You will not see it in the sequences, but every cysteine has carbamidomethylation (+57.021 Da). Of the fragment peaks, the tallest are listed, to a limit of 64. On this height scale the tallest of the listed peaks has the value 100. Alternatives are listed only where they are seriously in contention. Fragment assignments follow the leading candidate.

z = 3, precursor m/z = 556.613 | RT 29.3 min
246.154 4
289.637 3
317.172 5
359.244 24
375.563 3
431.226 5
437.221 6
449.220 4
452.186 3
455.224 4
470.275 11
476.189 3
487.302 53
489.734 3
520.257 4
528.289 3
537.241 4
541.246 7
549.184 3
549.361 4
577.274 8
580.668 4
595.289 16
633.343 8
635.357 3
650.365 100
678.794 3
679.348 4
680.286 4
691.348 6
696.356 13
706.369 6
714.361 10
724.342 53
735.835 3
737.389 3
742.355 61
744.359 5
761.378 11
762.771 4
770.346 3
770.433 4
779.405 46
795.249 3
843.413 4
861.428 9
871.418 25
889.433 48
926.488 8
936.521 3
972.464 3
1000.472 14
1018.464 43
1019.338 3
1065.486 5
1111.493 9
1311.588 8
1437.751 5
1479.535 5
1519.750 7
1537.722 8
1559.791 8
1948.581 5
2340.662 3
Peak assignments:
* 650.365 = y5
* 742.355 = b7
* 487.302 = y4
* 724.342 = b7-H2O
* 889.433 = b8
* 779.405 = y6
* 1018.464 = b9
* 871.418 = b8-H2O
* 359.244 = y3
* 595.289 = b6
* 1000.472 = b9-H2O
* 470.275 = y4-NH3
* 761.378 = y13-NH3++
* 714.361 = a7
* 861.428 = a8
* 633.343 = y5-NH3
* 577.274 = b6-H2O
* 926.488 = y7
* 437.221 = b4
* 317.172 = y5-NH3++
* 455.224 = y7-NH3++
* 520.257 = b5-H2O
* 246.154 = y2
Interpretation: EGLHTGFFEYQIAR
Assignment confidence: 99%
Modifications: none | Theoretical neutral mass: 1666.8104 Da | Cleavages seen: 8 of 13 | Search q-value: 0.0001 | Observed mass: 1666.817 Da

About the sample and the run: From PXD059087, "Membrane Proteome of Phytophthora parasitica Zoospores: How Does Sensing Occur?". The sample was sourced from Phytophthora nicotianae. The sample: material: zoospore flagella membrane fraction; time: zoospore stage; medium: V8 liquid medium, then 2% water agar for 7 days, zoospores released in water; extract: membrane-enriched (Mem-PER), SDS-PAGE gel band in-gel tryptic digest. The digest was prepared with trypsin. Run on timsTOF Pro.